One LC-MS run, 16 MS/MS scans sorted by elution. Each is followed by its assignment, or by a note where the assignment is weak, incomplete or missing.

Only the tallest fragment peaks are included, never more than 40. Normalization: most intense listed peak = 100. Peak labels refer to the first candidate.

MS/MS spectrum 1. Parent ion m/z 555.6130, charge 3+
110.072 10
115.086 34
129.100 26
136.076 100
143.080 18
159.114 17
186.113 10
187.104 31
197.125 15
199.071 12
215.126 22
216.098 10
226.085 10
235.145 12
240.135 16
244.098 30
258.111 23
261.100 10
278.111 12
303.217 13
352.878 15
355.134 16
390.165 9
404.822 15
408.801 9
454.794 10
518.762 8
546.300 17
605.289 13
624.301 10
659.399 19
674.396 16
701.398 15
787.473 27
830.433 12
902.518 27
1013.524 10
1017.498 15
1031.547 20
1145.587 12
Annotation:
mz,ion
303.217,y2
674.396,y5
787.473,y6
902.518,y7
1031.547,y8
1145.587,y9
143.080,b2
258.111,b3
1013.524,y8-H2O
115.086,a2
278.111,int(YN)
136.076,immonium Y
Proposed peptide: AADVYNEDINEKRK - high, 99%

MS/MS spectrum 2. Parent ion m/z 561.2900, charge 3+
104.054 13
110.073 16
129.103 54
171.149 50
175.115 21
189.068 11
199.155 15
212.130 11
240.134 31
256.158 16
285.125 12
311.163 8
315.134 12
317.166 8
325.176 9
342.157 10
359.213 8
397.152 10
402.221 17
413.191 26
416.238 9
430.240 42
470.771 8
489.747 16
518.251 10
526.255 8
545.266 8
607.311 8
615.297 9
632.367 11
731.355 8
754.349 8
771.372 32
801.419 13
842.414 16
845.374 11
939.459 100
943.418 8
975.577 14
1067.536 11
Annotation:
mz,ion
430.240,y4
545.266,y5
771.372,y7
842.414,y8
939.459,y9
1067.536,y10
754.349,y7-NH3
413.191,y8-NH3^2+
171.149,a2
189.068,int(GM)
104.054,immonium M
Proposed peptide: VVGMVEKPAPEDAPSR - fairly high, 90%

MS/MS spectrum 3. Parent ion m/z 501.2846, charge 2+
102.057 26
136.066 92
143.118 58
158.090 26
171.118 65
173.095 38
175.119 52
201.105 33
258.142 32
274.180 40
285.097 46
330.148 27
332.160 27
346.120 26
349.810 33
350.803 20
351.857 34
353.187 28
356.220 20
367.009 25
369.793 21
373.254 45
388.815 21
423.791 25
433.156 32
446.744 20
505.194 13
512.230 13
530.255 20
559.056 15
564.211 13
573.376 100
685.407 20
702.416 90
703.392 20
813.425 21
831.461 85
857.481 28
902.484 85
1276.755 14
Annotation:
mz,ion
175.119,y1
373.254,y3
573.376,y5
702.416,y6
831.461,y7
902.484,y8
158.090,y1-NH3
143.118,a2
102.057,immonium E
Proposed peptide: VAEESIVVR - high, 99%

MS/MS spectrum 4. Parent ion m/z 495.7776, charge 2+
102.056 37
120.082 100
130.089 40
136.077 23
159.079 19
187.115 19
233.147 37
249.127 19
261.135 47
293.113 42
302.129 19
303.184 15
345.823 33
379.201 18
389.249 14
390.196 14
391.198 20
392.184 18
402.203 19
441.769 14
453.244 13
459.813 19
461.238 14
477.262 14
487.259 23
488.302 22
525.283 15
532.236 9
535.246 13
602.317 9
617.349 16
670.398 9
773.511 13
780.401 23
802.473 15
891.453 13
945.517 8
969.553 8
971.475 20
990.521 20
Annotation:
mz,ion
488.302,y4
617.349,y5
780.401,y6
602.317,b5
487.259,parent-NH3^2+
102.056,immonium E
136.077,immonium Y
Proposed peptide: LPYEVLEK - fairly high, 90%

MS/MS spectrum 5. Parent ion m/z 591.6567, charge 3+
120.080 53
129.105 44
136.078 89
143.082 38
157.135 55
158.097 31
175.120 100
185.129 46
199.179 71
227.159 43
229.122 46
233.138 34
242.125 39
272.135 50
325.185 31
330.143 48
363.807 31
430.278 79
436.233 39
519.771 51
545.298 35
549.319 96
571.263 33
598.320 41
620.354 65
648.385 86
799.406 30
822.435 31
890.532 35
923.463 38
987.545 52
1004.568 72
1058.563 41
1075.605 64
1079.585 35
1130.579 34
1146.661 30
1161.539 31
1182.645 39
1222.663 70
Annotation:
mz,ion
175.120,y1
436.233,y4
549.319,y5
648.385,y6
890.532,y8
1004.568,y9
1075.605,y10
272.135,y3-NH3
987.545,y9-NH3
199.179,a2
120.080,immonium F
Proposed peptide: LLAAEEAANNKVLFGGR - fairly high, 90%

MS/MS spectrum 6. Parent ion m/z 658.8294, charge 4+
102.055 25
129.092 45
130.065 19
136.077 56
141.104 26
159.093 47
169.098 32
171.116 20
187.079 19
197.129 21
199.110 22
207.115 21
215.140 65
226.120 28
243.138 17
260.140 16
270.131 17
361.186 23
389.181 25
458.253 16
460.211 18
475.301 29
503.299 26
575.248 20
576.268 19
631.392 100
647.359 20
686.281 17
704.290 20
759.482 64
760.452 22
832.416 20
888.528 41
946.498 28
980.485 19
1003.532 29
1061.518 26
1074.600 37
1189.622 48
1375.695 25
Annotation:
mz,ion
475.301,y4
631.392,y6
759.482,y7
888.528,y8
1074.600,y10
1189.622,y11
1375.695,y12
243.138,b2
102.055,a1
215.140,a2
141.104,int(PA-CO)
169.098,int(PA)
199.110,int(PT)
226.120,int(PAG)
389.181,int(PAGY)
575.248,int(PAGYAD)
686.281,int(PTWDAD)
136.077,immonium Y
159.093,immonium W
Proposed peptide: ELPAGYADELPTWDADEKGVATRK - fairly high, 90%

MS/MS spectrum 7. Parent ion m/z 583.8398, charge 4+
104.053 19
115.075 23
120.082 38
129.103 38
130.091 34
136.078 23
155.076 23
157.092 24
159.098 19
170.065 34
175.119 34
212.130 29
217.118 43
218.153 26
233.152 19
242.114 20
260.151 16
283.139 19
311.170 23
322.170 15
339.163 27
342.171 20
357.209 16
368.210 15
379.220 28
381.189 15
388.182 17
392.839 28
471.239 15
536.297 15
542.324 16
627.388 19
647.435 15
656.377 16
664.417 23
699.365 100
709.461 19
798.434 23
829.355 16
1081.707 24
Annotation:
mz,ion
218.153,y2
709.461,y7
699.365,b5
798.434,b6
129.103,y1-H2O
Proposed peptide: WQRIDVVPGTTLEKPAPLIAK - fairly high, 90%

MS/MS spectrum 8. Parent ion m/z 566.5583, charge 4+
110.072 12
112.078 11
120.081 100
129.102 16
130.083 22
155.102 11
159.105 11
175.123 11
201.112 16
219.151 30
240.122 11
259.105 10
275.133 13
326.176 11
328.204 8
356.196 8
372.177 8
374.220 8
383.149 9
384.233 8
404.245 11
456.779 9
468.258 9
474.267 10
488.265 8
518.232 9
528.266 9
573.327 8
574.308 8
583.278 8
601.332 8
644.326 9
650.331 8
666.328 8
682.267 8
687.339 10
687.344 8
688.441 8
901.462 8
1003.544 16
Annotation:
mz,ion
404.245,y4
688.441,y7
1003.544,y10
601.332,y17^3+
574.308,b10^2+
129.102,y1-H2O
901.462,b8-H2O
219.151,a2
120.081,immonium F
Proposed peptide: FVTNKTVEEVIEADGKVSGLK - fairly high, 90%

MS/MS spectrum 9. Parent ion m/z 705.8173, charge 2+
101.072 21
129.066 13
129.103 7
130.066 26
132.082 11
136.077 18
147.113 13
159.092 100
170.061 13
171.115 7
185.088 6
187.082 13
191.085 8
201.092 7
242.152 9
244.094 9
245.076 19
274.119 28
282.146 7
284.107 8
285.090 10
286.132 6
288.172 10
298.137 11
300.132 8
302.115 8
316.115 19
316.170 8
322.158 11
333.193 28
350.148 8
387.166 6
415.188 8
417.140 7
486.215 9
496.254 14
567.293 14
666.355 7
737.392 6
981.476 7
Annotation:
mz,ion
147.113,y1
333.193,y2
496.254,y3
567.293,y4
666.355,y5
737.392,y6
981.476,y8
129.066,b2
244.094,b3
129.103,y1-H2O
316.170,y2-NH3
101.072,a2
171.115,int(AV)
242.152,int(AVA)
245.076,int(DE)
274.119,int(DW-CO)
302.115,int(DW)
316.115,int(DEA)
322.158,int(YW-CO)
350.148,int(YW)
417.140,int(DWD)
136.077,immonium Y
159.092,immonium W
Proposed peptide: GADWDEAVAYWK - high, 99%

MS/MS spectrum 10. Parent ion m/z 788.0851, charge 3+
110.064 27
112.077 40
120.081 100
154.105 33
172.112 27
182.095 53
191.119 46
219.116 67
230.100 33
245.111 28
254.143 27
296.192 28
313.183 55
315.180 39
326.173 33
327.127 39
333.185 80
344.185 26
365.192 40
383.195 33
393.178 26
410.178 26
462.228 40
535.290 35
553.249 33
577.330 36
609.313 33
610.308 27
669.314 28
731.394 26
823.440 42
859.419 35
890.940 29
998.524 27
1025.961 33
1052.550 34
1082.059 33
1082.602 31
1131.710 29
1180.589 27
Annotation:
mz,ion
333.185,y3
462.228,y4
823.440,y7
1052.550,y9
1082.059,y19^2+
313.183,b3
315.180,y3-H2O
182.095,b2-H2O
383.195,b4-NH3
1180.589,b11-NH3
120.081,immonium F
Proposed peptide: QAISLAVNRDEITQTIFEGTR - fairly high, 90%

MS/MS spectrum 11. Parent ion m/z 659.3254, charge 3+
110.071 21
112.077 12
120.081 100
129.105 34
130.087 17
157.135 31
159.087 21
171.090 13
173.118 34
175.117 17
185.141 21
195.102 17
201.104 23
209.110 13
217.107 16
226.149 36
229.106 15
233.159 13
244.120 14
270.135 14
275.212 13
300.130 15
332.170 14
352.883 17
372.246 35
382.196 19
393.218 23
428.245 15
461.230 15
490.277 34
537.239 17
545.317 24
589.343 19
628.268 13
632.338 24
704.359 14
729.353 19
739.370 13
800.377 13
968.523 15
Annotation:
mz,ion
175.117,y1
632.338,y6
157.135,a2
110.071,immonium H
120.081,immonium F
Proposed peptide: ALNMLMHADTFVSAVAER - low, 60%

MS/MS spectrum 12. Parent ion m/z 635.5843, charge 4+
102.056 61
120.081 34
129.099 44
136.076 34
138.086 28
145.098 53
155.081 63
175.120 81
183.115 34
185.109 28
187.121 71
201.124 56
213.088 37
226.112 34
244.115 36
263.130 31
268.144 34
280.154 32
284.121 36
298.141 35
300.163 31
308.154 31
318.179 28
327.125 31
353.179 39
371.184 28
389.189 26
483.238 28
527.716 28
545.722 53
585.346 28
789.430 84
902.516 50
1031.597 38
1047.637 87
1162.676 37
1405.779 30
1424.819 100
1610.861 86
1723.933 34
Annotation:
mz,ion
175.120,y1
1047.637,y9
1162.676,y10
1424.819,y12
1610.861,y14
1723.933,y15
585.346,y5-NH3
789.430,y7-NH3
902.516,y8-NH3
155.081,b2-H2O
284.121,b3-H2O
145.098,a2
102.056,immonium E
120.081,immonium F
136.076,immonium Y
Proposed peptide: ATEVANETLADVYDKIGFLASRR - fairly high, 90%

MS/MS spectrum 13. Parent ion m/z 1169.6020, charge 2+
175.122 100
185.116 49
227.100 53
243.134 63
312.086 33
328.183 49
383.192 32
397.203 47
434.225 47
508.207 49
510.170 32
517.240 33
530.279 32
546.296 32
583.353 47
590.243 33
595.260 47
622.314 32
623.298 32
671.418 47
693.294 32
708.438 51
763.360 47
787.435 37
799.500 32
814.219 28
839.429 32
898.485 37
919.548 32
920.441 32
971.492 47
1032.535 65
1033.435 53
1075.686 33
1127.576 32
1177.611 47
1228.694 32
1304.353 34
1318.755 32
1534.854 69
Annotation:
mz,ion
175.122,y1
787.435,y7
1177.611,y11
1032.535,b8
Proposed peptide: ERIEYLLDEGSFVEIDALAR - low, 60%

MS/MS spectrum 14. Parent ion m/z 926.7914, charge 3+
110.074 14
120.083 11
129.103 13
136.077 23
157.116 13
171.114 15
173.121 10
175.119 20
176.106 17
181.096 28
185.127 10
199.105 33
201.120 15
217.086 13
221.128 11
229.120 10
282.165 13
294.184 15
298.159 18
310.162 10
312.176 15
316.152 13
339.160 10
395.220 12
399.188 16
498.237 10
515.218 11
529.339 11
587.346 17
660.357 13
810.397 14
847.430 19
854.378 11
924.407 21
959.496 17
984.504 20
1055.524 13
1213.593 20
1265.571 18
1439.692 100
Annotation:
mz,ion
175.119,y1
587.346,y5
294.184,y5^2+
847.430,y7
984.504,y8
1055.524,y9
1213.593,y11
1439.692,y13
221.128,a2
185.127,int(AL)
229.120,int(ID)
316.152,int(SID)
110.074,immonium H
120.083,immonium F
136.077,immonium Y
Proposed peptide: FTPTLTYSIDTVPEASAHMEALLDR - fairly high, 90%

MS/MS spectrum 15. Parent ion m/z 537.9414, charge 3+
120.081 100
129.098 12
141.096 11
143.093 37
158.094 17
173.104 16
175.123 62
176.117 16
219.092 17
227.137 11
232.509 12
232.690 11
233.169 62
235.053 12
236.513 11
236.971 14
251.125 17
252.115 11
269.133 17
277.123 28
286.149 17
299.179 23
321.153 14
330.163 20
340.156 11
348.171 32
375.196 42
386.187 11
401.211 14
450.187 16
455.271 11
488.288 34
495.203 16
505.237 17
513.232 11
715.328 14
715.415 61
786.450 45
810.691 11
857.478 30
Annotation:
mz,ion
375.196,y3
488.288,y4
715.415,y7
786.450,y8
857.478,y9
158.094,y1-NH3
286.149,y2-H2O
233.169,a2
120.081,immonium F
Proposed peptide: FISMFEAAGGLIAER - fairly high, 90%

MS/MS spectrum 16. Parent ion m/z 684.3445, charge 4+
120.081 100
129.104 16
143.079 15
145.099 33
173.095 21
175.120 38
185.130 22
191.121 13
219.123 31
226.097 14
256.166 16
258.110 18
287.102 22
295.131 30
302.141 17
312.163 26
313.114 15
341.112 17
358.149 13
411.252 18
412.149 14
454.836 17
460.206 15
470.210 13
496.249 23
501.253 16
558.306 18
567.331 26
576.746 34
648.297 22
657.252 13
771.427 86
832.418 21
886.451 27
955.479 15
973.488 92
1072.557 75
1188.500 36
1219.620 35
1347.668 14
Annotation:
mz,ion
175.120,y1
411.252,y3
567.331,y5
771.427,y7
886.451,y8
973.488,y9
1072.557,y10
1219.620,y11
1347.668,y13
173.095,b2
648.297,b6
832.418,b8
955.479,y9-H2O
501.253,b5-H2O
145.099,a2
185.130,int(LA)
256.166,int(LAA)
258.110,int(QE)
120.081,immonium F
Proposed peptide: TAFAQELAALAADNGAFVSDGFGVVHR - fairly high, 90%

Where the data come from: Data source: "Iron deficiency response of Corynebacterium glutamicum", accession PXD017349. Taxonomy: Corynebacterium glutamicum ATCC 13032. Conditions of this sample: strain: ATCC 13032; genotype: wild type; material: cells; medium: glucose minimal medium; time: late exponential phase; treatment: regular iron; dose: 36 µM iron. Proteolysis: trypsin. The instrument in this experiment was TripleTOF 6600.